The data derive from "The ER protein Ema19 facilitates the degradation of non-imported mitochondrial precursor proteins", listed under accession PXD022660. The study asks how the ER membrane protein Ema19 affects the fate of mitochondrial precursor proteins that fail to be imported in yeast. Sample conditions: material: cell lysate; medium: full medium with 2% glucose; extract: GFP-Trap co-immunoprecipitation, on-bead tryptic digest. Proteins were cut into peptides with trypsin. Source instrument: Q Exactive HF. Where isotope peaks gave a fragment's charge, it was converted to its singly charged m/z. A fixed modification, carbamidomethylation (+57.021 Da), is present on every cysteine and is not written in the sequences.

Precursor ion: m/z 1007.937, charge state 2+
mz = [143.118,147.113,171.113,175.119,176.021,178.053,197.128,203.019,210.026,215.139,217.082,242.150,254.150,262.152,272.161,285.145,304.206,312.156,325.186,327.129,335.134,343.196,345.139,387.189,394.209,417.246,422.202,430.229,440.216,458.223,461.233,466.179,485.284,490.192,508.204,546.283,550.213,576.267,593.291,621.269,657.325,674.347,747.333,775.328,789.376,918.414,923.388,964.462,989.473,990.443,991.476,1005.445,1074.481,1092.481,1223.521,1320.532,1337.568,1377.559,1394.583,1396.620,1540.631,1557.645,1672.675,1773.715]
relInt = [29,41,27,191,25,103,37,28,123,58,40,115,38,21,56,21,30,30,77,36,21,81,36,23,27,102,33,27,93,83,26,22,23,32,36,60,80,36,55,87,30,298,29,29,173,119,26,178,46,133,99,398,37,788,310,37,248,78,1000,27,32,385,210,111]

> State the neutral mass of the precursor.
Applying (m/z − 1.00728) × 2 yields 2013.859 Da.

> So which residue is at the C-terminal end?
Arginine, symbol R.

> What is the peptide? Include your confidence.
{"AGITDYGNMSSEDQELER": "high, 99%"}

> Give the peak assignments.
175.119 = y1; 417.246 = y3; 546.283 = y4; 674.347 = y5; 789.376 = y6; 918.414 = y7; 1005.445 = y8; 1092.481 = y9; 1223.521 = y10; 1337.568 = y11; 1394.583 = y12; 1557.645 = y13; 1672.675 = y14; 1773.715 = y15; 242.150 = b3; 343.196 = b4; 458.223 = b5; 923.388 = b9; 657.325 = y5-NH3; 1074.481 = y9-H2O; 1320.532 = y11-NH3; 1377.559 = y12-NH3; 1540.631 = y13-NH3; 325.186 = b4-H2O; 440.216 = b5-H2O; 775.328 = b8-NH3; 430.229 = a5; 143.118 = int(GI-CO); 171.113 = int(GI); 197.128 = int(IT-H2O); 215.139 = int(IT); 217.082 = int(TD); 254.150 = int(GIT-H2O); 272.161 = int(GIT); 335.134 = int(YGN); 387.189 = int(GITD)

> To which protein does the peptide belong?
Transcription elongation factor SPT6 (SPT6, P23615, Saccharomyces cerevisiae), residues 331 to 348.

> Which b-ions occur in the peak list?
b3, b4, b5 and b9.

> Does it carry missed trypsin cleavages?
None.